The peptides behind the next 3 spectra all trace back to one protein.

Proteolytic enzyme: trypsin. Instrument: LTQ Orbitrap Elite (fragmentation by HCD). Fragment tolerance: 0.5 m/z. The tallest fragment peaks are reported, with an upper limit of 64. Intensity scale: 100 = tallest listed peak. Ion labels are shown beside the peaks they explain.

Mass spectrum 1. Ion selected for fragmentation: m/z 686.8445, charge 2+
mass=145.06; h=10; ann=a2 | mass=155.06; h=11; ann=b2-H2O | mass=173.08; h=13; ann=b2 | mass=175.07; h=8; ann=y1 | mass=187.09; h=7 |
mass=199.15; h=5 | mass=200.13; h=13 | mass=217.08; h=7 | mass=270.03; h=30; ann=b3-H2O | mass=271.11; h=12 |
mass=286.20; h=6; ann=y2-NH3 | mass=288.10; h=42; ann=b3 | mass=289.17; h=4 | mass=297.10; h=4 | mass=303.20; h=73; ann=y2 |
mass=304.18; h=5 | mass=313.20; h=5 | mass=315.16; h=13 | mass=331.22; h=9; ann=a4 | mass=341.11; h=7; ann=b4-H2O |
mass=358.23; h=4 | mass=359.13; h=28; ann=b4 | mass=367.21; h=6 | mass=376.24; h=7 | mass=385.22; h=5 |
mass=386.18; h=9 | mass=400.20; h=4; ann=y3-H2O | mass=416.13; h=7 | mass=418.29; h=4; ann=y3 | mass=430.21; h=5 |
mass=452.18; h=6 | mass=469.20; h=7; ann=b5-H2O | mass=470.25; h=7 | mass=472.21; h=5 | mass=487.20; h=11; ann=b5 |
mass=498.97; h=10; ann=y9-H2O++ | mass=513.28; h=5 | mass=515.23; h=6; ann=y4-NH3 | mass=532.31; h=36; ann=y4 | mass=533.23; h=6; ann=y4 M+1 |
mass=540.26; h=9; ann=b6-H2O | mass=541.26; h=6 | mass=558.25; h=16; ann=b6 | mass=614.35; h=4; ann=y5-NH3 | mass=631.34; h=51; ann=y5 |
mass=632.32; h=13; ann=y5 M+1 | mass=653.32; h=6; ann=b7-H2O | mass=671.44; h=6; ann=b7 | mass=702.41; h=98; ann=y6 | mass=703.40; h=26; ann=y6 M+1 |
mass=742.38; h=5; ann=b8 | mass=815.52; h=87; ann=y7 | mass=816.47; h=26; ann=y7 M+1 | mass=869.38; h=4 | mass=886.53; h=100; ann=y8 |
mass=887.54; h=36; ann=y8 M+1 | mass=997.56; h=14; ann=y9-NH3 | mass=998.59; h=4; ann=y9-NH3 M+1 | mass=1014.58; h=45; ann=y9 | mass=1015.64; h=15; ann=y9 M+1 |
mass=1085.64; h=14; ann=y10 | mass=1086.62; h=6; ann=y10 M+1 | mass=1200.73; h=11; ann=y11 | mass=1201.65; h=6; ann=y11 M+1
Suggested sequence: ATDAQALAVNDQR
ID confidence: very strong
Next best: n/a

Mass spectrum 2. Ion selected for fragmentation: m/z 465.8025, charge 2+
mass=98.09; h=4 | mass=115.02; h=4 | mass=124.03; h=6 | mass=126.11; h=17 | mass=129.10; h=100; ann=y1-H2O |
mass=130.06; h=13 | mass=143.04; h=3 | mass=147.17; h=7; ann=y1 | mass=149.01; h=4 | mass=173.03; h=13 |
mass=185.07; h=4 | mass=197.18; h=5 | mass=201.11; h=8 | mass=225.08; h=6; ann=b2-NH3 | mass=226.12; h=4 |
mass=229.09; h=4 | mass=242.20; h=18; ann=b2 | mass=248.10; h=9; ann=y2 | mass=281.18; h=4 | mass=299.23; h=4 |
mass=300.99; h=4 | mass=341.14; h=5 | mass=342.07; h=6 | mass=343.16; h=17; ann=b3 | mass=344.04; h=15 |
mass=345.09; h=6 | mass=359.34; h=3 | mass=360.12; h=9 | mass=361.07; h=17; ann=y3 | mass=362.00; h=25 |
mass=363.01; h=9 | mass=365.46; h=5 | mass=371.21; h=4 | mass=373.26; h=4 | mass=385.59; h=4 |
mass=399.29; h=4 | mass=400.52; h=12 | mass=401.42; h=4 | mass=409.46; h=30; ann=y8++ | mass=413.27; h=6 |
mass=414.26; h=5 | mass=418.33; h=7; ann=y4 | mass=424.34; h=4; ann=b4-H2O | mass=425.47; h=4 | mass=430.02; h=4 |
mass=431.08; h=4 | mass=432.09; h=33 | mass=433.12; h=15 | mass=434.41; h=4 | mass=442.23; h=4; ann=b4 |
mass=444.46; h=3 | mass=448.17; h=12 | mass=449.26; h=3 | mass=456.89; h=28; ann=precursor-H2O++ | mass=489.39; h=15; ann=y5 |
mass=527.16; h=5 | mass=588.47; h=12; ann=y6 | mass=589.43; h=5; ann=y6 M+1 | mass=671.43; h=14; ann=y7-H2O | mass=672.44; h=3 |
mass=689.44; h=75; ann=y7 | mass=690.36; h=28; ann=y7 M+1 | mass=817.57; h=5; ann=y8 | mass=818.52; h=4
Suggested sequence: LKTVAGLTK
ID confidence: very strong
Next best: n/a

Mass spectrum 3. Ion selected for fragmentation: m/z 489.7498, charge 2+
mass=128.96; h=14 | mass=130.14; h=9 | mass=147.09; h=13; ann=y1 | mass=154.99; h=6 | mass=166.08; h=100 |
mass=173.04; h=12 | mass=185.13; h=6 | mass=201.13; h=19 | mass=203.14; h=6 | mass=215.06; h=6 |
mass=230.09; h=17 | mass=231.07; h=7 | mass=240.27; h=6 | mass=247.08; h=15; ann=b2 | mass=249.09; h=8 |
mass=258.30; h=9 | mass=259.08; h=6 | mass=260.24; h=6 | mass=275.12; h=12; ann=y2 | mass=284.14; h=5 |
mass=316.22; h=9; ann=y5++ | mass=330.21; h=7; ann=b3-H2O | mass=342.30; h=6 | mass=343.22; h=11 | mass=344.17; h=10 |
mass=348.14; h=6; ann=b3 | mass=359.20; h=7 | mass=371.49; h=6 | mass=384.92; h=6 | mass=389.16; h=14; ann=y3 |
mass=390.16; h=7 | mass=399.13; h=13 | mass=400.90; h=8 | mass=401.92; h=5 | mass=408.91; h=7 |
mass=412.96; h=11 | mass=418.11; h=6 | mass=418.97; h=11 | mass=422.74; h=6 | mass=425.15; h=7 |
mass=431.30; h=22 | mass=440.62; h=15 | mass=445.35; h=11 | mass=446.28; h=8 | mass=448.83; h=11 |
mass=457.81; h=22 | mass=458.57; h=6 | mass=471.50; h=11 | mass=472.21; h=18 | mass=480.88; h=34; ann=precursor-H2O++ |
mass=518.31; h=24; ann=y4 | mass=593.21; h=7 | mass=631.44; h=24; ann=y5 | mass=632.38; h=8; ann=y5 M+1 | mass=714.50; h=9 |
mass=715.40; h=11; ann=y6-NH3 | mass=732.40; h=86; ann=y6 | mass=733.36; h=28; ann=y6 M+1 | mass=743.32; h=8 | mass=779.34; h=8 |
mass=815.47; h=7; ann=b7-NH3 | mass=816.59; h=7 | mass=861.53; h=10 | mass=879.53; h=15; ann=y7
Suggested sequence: VM[+15.9949]TLENQK
ID confidence: very strong
Next best: n/a

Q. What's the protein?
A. Division initiation protein (Ccel_0570, B8I727, Ruminiclostridium cellulolyticum).

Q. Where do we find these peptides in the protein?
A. VMTLENQK (36-43), LKTVAGLTK (96-104), ATDAQALAVNDQR (136-148).

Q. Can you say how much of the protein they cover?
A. Of the 236 residues in the protein, the peptides cover 30, or 13%.